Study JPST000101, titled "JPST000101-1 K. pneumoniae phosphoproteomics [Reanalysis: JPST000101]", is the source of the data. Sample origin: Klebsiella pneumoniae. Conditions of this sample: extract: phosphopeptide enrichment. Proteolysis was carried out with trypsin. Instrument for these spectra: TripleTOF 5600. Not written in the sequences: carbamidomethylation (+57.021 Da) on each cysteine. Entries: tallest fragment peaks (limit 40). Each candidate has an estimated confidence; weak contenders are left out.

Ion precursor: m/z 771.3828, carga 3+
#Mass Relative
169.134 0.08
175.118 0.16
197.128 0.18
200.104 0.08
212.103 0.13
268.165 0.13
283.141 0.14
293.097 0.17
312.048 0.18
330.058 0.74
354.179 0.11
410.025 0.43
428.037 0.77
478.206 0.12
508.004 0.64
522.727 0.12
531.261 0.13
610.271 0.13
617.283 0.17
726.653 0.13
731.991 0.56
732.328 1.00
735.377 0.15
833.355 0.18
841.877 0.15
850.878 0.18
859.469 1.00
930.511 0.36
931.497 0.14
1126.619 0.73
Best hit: ISHSS(ph)LQPGGAAPVAPSALSAGTR 30%; else IS(ph)HSSLQPGGAAPVAPSALSAGTR 30%; else ISHS(ph)SLQPGGAAPVAPSALSAGTR 30%
Precursor neutral mass: 2311.127 Da
Peak annotations under the best match: y1 (175.118), y9 (859.469), y10 (930.511), y12 (1126.619), b7 (833.355), b10^2 (522.727), b7-H3PO4 (735.377), GAA internal (200.104), PGG internal (212.103), APV internal (268.165), QPG internal (283.141), PGGAA internal (354.179)